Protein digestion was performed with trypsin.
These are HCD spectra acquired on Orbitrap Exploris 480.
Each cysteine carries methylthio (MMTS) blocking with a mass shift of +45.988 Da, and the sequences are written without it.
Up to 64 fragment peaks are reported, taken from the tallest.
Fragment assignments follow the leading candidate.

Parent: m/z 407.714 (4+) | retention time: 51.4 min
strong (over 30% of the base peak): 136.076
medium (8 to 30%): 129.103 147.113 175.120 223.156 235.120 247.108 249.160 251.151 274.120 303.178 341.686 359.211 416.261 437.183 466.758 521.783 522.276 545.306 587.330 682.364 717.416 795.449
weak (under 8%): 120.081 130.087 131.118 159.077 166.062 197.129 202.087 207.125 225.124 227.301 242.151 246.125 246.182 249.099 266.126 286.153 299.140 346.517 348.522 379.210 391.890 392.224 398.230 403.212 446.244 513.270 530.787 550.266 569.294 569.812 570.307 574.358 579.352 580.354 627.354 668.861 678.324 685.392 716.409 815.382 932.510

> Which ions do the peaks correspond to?
136.076 [immonium Y], 682.364 [y5], 522.276 [y8-NH3++], 466.758 [y7++], 545.306 [y4], 521.783 [y8-H2O++], 795.449 [y6], 587.330 [y9++], 175.120 [y1], 341.686 [y5++], 416.261 [y3], 223.156 [internal HI-CO], 303.178 [y2], 437.183 [b3-H2O], 274.120 [b2-H2O], 251.151 [internal HI], 379.210 [internal LQH], 530.787 [y8++], 398.230 [y6++], 286.153 [y2-NH3], 392.224 [y9+++ isotope], 242.151 [internal LQ], 550.266 [b4-H2O], 391.890 [y9+++], 403.212 [parent-H2O++++], 446.244 [y10+++], 668.861 [y10++], 932.510 [y7], 266.126 [internal QH], 815.382 [b6-H2O], 678.324 [b5-H2O]

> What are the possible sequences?
QYYLQHIHELQR
Chance of being right: 99%

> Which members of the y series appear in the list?
y1, y2, y3, y4, y5, y6, y7, y8, y9 and y10.

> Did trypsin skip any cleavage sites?
None.

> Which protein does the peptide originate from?
26S proteasome regulatory subunit 8 homolog A (RPT6A, Q9C5U3), residues 34 to 45.